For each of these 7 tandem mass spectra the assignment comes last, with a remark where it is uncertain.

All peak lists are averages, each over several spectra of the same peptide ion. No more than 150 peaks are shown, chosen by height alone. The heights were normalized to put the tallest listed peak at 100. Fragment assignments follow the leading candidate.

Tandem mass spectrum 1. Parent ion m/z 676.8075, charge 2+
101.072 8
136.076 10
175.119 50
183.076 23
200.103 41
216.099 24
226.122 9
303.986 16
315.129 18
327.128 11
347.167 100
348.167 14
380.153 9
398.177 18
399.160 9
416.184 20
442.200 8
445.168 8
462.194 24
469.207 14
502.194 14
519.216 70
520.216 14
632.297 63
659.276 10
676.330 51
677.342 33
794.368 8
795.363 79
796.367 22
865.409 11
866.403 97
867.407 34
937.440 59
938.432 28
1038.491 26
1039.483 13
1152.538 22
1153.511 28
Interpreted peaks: 175.12: y1, 347.17: y3, 462.19: y4, 519.22: y5, 632.30: y6, 795.36: y7, 866.40: y8, 937.44: y9, 1038.49: y10, 1153.51: y11, 200.10: b2, 315.13: b3, 445.17: y4-NH3, 502.19: y5-NH3, 183.08: b2-NH3, 416.18: int. QN[+0.9840]TA, 101.07: imm. Q, 136.08: imm. Y, 348.17: y3+i, 520.22: y5+i, 796.37: y7+i, 867.41: y8+i, 938.43: y9+i, 1039.48: y10+i
Call: AQN[+0.9840]TAAYIGN[+0.9840]GDR (prob. 0.99)
Modifications: deamidation on N3 and deamidation on N10
Elemental formula: C55H85N17O23
Taxon: Escherichia coli

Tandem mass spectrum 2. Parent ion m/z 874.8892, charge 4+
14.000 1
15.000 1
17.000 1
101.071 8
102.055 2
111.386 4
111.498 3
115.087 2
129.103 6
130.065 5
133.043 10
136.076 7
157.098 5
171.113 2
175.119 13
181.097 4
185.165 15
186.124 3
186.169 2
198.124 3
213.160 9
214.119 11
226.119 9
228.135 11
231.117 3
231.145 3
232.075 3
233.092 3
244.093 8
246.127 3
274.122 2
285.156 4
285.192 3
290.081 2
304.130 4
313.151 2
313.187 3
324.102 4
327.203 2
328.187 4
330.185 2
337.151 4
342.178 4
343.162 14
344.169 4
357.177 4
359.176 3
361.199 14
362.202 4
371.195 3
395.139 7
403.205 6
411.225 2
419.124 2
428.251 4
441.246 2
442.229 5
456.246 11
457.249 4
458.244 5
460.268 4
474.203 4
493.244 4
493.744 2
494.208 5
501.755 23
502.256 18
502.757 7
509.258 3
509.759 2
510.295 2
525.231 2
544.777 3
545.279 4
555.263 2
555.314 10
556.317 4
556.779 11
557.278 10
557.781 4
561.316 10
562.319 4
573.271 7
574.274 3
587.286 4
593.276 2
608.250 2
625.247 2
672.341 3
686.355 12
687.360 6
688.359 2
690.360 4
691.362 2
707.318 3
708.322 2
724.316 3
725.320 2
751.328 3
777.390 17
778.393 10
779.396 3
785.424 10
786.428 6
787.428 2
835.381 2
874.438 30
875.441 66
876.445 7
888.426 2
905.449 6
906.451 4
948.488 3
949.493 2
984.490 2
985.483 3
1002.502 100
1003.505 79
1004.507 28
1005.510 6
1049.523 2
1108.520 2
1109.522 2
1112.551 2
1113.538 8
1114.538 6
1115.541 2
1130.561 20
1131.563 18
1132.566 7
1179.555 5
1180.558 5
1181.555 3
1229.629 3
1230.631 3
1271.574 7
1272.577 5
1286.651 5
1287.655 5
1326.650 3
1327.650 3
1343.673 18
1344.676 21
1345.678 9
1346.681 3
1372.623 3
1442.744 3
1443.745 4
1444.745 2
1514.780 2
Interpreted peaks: 175.12: y1, 1271.57: y10, 1372.62: y11, 274.12: b2, 751.33: b6, 133.04: a1, 246.13: a2, 101.07: imm. Q, 102.06: imm. E, 136.08: imm. Y, 1272.58: y10+i
Call: C[+57.0215]IFC[+57.0215]GLC[+57.0215]EEAC[+57.0215]PTTAIQLTPDFEMGEYKR (prob. 0.60) / something unlisted (prob. 0.40)

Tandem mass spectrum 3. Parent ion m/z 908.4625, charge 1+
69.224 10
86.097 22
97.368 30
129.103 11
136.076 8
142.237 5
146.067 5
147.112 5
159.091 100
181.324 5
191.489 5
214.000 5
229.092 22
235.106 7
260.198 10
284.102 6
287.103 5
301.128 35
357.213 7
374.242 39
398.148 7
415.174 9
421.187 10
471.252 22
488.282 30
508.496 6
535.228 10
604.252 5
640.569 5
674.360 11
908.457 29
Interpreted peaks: 147.11: y1, 260.20: y2, 374.24: y3, 488.28: y4, 674.36: y5, 235.11: b2, 421.19: b3, 535.23: b4, 129.10: y1-H2O, 471.25: y4-NH3, 908.46: precursor, 229.09: int. NN, 301.13: int. WN, 415.17: int. WNN, 86.10: imm. L/I, 136.08: imm. Y, 159.09: imm. W
Call: AYWNNLK (prob. 0.99)
Modifications: none
Elemental formula: C43H61N11O11
Taxon: Escherichia coli

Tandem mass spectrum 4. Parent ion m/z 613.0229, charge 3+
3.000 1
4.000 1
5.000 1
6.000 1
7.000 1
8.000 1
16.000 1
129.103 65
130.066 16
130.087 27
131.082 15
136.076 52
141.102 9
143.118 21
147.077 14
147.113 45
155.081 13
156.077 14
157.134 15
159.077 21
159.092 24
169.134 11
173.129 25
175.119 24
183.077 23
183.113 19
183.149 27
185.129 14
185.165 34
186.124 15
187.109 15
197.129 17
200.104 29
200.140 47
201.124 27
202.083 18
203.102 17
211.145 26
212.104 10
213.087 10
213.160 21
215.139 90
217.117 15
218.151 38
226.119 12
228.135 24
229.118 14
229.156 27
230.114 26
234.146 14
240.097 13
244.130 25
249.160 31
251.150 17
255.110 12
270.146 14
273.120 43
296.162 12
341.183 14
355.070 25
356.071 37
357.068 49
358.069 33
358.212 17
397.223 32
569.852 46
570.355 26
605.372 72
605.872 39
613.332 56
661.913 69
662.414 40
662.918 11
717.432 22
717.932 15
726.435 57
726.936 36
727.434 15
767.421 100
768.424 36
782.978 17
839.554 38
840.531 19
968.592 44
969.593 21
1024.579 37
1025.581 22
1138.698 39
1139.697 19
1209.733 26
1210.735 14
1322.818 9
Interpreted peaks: 147.11: y1, 218.15: y2, 839.55: y8, 968.59: y9, 1138.70: y11, 569.85: y11^2, 1209.73: y12, 605.37: y12^2, 1322.82: y13, 661.91: y13^2, 726.44: y14^2, 782.98: y15^2, 159.08: b2, 273.12: b3, 129.10: y1-H2O, 130.09: y1-NH3, 200.14: y2-H2O, 201.12: y2-NH3, 717.43: y14-H2O^2, 255.11: b3-H2O, 131.08: a2, 570.36: y11^2+i, 605.87: y12^2+i, 662.41: y13^2+i, 662.92: y13^2+2i, 717.93: y14-H2O^2+i, 726.94: y14^2+i, 727.43: y14^2+2i, 969.59: y9+i, 1139.70: y11+i, 1210.74: y12+i
Call: ASNLELAGLEGVRPLVAK (prob. 0.99)
Modifications: none
Elemental formula: C81H141N23O25

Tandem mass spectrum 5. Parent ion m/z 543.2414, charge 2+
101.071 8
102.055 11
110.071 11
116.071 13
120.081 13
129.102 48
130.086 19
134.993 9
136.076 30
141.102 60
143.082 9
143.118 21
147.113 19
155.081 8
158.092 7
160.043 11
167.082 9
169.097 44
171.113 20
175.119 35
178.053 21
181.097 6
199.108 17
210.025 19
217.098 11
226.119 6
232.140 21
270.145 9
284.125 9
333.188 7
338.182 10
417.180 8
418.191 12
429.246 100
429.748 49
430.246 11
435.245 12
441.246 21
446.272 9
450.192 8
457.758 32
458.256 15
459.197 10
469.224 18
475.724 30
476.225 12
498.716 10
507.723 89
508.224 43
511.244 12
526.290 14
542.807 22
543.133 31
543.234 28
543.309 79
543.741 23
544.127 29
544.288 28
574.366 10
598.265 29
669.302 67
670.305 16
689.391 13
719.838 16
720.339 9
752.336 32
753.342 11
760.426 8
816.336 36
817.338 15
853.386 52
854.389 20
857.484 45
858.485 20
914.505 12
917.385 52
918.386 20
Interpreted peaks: 175.12: y1, 338.18: y2, 469.22: y3, 598.27: y4, 669.30: y5, 816.34: y6, 917.39: y7, 459.20: y7^2, 507.72: y8^2, 169.10: b2, 270.15: b3, 417.18: b4, 158.09: y1-NH3, 752.34: y6-CH4SO, 853.39: y7-CH4SO, 450.19: y7-H2O^2, 475.72: y8-CH4SO^2, 498.72: y8-H2O^2, 141.10: a2, 511.24: precursor-CH4SO^2, 543.23: precursor^2, 171.11: int. PT-CO, 181.10: int. PT-H2O, 199.11: int. PT, 102.06: imm. E, 136.08: imm. Y, 476.23: y8-CH4SO^2+i, 508.22: y8^2+i, 543.74: precursor^2+i, 670.31: y5+i, 753.34: y6-CH4SO+i, 817.34: y6+i, 854.39: y7-CH4SO+i, 918.39: y7+i
Call: APTM[+15.9949]AEMYR (prob. 0.99)
Modifications: oxidation on M4
Elemental formula: C45H72N12O15S2

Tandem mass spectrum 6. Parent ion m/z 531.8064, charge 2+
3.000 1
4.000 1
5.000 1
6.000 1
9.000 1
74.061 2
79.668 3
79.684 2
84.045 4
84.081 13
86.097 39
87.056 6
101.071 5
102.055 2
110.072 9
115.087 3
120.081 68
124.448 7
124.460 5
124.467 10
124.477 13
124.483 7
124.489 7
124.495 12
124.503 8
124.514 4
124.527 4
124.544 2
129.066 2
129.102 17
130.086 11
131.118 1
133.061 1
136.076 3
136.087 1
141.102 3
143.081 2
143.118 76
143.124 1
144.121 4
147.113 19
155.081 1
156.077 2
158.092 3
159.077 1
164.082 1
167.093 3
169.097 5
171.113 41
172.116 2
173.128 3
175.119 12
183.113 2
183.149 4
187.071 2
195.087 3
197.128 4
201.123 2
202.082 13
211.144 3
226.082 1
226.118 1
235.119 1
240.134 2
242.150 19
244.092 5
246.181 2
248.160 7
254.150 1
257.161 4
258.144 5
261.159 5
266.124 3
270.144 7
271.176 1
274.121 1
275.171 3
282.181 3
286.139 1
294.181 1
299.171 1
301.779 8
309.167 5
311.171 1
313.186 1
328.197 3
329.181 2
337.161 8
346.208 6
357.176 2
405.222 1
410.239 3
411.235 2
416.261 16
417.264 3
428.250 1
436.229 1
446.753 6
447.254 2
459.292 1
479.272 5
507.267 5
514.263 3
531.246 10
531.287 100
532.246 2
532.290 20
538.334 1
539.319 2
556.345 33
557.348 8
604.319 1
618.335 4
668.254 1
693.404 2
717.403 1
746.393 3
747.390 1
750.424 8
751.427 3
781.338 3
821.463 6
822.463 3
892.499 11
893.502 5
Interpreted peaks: 147.11: y1, 275.17: y2, 346.21: y3, 459.29: y4, 556.35: y5, 693.40: y6, 750.42: y7, 821.46: y8, 411.24: y8^2, 892.50: y9, 446.75: y9^2, 171.11: b2, 242.15: b3, 313.19: b4, 507.27: b6, 604.32: b7, 717.40: b8, 129.10: y1-H2O, 130.09: y1-NH3, 257.16: y2-H2O, 258.14: y2-NH3, 328.20: y3-H2O, 329.18: y3-NH3, 539.32: y5-NH3, 143.12: a2, 479.27: a6, 115.09: int. AA-CO, 129.07: int. AG, 143.08: int. AA, 167.09: int. GH-CO, 183.15: int. PL-CO, 195.09: int. GH, 211.14: int. PL, 235.12: int. HP, 266.12: int. AGH, 282.18: int. PLA, 299.17: int. VAAG, 337.16: int. AAGH, 405.22: int. GHPL, 410.24: int. PLAQ, 84.05: imm. Q-NH3, 84.08: imm. K-NH3, 86.10: imm. L/I, 101.07: imm. Q, 110.07: imm. H, 144.12: a2+i, 172.12: b2+i, 447.25: y9^2+i, 557.35: y5+i, 751.43: y7+i, 822.46: y8+i, 893.50: y9+i
Call: AVAAGHPLAQK (prob. 0.99)
Modifications: none
Elemental formula: C47H79N15O13
Taxon: Escherichia coli

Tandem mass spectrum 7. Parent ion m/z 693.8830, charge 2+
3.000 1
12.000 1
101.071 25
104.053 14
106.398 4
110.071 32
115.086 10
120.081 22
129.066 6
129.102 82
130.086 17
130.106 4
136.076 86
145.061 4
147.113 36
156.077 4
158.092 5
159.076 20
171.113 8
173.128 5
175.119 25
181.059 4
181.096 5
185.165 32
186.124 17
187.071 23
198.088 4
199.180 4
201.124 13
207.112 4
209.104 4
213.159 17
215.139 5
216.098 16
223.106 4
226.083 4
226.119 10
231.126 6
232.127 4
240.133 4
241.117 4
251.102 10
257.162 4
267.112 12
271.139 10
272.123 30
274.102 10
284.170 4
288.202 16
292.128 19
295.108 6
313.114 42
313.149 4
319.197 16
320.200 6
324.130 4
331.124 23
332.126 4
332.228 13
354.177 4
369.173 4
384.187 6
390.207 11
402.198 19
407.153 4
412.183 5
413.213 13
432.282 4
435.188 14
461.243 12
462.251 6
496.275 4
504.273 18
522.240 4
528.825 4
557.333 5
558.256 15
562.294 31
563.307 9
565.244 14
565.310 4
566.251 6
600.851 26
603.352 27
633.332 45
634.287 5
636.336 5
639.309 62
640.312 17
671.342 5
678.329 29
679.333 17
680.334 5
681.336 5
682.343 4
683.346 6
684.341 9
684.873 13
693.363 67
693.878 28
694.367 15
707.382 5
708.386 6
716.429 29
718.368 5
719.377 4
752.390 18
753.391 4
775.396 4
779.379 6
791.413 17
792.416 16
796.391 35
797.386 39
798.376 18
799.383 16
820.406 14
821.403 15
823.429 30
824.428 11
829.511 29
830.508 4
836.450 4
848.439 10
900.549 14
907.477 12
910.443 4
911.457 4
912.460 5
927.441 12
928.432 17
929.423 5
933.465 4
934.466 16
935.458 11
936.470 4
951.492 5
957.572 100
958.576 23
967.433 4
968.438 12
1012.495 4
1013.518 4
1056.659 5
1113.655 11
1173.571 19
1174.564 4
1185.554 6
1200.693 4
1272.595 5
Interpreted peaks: 147.11: y1, 332.23: y3, 504.27: y5, 603.35: y6, 716.43: y7, 829.51: y8, 900.55: y9, 957.57: y10, 528.83: y11^2, 1113.66: y12, 557.33: y12^2, 1200.69: y13, 600.85: y13^2, 187.07: b2, 274.10: b3, 331.12: b4, 558.26: b7, 671.34: b8, 129.10: y1-H2O, 130.09: y1-NH3, 313.11: b4-H2O, 412.18: b5-H2O, 159.08: a2, 684.87: precursor-H2O^2, 693.88: precursor^2, 198.09: int. ASG-H2O, 216.10: int. ASG, 272.12: int. VGD, 130.11: y1-H2O+i, 332.13: b4+i, 830.51: y8+i, 958.58: y10+i
Call: DASGVGALIVGDGKK (prob. 0.99)
Modifications: none
Elemental formula: C59H103N17O21
Taxon: Escherichia coli

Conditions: Taxon: Escherichia coli. Note that fragmentation was by HCD.